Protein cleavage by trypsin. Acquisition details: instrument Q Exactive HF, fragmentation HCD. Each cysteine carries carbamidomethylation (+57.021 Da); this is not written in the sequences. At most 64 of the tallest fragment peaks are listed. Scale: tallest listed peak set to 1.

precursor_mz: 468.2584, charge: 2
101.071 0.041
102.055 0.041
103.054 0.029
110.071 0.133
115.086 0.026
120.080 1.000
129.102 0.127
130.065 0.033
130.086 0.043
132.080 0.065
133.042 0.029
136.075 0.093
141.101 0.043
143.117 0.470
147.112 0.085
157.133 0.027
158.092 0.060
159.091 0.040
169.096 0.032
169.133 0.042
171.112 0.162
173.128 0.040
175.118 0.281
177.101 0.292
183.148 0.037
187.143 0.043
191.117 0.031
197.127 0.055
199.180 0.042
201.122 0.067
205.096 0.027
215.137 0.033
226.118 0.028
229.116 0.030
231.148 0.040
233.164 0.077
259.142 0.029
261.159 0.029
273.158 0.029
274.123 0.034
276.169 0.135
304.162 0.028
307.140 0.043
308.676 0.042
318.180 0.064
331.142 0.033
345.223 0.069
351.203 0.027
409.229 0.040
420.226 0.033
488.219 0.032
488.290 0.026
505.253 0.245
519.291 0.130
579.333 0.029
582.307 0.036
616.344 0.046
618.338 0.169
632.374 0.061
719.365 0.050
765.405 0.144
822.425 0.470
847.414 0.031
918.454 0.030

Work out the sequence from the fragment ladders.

The precursor has m/z 468.2584 and charge 2+, which gives a neutral mass of 934.502 Da.

y series | from C-terminus | start H2O + H+ (19.018):
y1 175.118: +156.100 = R
y3 345.223: +170.105 = tentatively A + V, or G + L/I, order unknown
y4 505.253: +160.030 = C(+57.02)
y5 618.338: +113.085 = L/I
y6 765.405: +147.067 = F
y7 822.425: +57.020 = G
From: last y ion; to: whole peptide (MH+); difference: 113.08 = L/I

b fragments, read from the N-terminus, starting with one proton (1.007):
b2 171.112: +170.105 = tentatively A + V, or G + L/I, order unknown
b3 318.180: +147.068 = F

From these steps alone: LGFLC[170.105]R. Leu and Ile weigh the same, so both are written L.

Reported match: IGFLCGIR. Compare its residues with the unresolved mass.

GI weighs 170.106, for the gap of 170.105.
The peptide's calculated mass is 934.506 Da.

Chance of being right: 99%
Annotation:
175.118: y1+
345.223: y3+
505.253: y4+
618.338: y5+
765.405: y6+
822.425: y7+
171.112: b2+
318.180: b3+
158.092: y1-NH3+
143.117: a2+
177.101: int. GF-CO
205.096: int. GF
233.164: int. FL-CO
261.159: int. FL
274.123: int. LC
331.142: int. LCG
120.080: immonium F
133.042: immonium C(cam)